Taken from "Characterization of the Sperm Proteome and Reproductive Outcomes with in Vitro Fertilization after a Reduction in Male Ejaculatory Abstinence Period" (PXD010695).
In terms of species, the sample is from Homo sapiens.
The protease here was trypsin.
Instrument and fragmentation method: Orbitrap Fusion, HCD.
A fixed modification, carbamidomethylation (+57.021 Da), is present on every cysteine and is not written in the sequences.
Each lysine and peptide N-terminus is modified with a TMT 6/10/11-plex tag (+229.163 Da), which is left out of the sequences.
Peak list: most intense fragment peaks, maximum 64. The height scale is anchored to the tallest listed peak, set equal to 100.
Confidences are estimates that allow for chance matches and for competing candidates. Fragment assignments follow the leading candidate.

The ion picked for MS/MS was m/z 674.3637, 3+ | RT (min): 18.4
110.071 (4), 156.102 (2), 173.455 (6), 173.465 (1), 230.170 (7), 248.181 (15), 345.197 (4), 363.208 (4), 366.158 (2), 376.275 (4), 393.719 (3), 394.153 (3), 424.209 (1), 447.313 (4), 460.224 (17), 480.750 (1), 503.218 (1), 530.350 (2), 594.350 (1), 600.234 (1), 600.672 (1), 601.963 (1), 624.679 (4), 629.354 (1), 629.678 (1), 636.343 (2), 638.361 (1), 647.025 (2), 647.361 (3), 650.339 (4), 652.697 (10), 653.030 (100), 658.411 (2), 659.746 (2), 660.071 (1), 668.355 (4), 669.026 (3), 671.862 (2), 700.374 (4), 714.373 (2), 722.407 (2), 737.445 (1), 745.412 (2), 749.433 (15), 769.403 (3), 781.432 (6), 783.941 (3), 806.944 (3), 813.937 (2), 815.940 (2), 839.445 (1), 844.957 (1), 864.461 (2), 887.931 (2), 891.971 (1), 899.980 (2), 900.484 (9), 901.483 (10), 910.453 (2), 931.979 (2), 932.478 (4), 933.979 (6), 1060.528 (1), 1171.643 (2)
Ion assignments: {"376.275": "y_1", "447.313": "y_2", "594.350": "y_3", "722.407": "y_4", "781.432": "y_12²⁺", "345.197": "b_1", "460.224": "b_2", "393.719": "b_5²⁺", "650.339": "b_10²⁺", "714.373": "b_11²⁺", "530.350": "y_3-CH4SO", "658.411": "y_4-CH4SO", "749.433": "y_12-CH4SO²⁺", "769.403": "b_5-NH3", "653.030": "prec-CH4SO³⁺", "668.355": "prec-H2O³⁺", "230.170": "cleaved tag"}
Proposed sequence: DN[Deamidated]GIRPSSLEQM[Oxidation]AK
Probability: 0.99
Calculated mass: 2020.0665 Da; Mass error: +1.4 ppm; Share of listed intensity explained: 56%; Backbone bonds with an ion: 7 of 13; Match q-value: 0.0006; Residues the ladder does not order: G3-R5, P6-E10